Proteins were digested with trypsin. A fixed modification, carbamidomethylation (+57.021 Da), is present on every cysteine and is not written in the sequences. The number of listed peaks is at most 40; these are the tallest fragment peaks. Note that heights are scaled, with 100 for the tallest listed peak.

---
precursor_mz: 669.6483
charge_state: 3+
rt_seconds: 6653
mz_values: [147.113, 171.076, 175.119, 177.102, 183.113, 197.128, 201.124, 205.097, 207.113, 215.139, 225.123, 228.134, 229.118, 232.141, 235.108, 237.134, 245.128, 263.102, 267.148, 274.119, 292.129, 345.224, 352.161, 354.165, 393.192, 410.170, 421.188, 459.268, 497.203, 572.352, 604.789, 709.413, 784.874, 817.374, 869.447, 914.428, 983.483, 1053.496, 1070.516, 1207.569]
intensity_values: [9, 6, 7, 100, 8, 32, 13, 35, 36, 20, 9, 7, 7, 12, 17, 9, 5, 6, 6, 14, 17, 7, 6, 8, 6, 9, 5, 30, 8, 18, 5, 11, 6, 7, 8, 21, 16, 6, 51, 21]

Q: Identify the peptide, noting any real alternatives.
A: GFSFFDVHSNCHINLGR [0.99]

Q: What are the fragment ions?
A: y1 175.119, a2 177.102, b2 205.097, int(FS-CO) 207.113, int(IN) 228.134, y2 232.141, int(FS) 235.108, int(VH) 237.134, int(FD) 263.102, b3-H2O 274.119, b3 292.129, y3 345.224, int(DVH) 352.161, int(FFD) 410.170, b4-H2O 421.188, y4 459.268, int(SFFD) 497.203, y5 572.352, y6 709.413, y13(2+) 784.874, y7 869.447, y8 983.483, y9-NH3 1053.496, y9 1070.516, y10 1207.569

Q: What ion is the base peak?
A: Ion a2 is the peak at m/z 177.102: the first 2 residues (GF), charge 1+, minus CO.